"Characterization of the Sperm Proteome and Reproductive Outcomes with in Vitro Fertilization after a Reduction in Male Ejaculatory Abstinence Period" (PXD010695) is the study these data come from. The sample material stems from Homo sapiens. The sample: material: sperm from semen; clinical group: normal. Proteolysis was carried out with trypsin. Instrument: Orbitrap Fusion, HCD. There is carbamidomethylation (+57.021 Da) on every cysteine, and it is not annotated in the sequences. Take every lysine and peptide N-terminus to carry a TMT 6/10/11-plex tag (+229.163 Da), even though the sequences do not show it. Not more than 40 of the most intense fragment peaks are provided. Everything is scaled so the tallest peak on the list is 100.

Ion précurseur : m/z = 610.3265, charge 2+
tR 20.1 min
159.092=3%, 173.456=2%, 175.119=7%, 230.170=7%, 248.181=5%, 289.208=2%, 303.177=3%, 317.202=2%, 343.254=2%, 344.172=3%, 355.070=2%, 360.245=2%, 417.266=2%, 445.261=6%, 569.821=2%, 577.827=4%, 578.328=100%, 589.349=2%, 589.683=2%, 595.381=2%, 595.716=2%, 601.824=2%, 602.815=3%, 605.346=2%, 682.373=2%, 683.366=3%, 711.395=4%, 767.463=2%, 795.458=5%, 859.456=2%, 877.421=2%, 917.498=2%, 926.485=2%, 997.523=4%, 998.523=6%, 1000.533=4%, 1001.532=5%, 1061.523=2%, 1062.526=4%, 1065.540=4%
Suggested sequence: SQPM[Oxidation]GLWR [0.90]
Chemical formula: C51[13C]4H87N14[15N]O14S
Mass error: +0.2 ppm
Matched intensity: 67%
Bonds covered: 4 of 7
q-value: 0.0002
Organism: Homo sapiens
Measured neutral mass: 1218.638 Da
Peak labels:
578.328	precursor-CH4SO++
230.170	whole tag
175.119	y1
445.261	b2
795.458	b6-CH4SO
711.395	y6-CH4SO
344.172	y2-NH3
159.092	imm W
317.202	b1
682.373	b5-CH4SO
601.824	precursor-NH3++
417.266	a2
859.456	b6
289.208	a1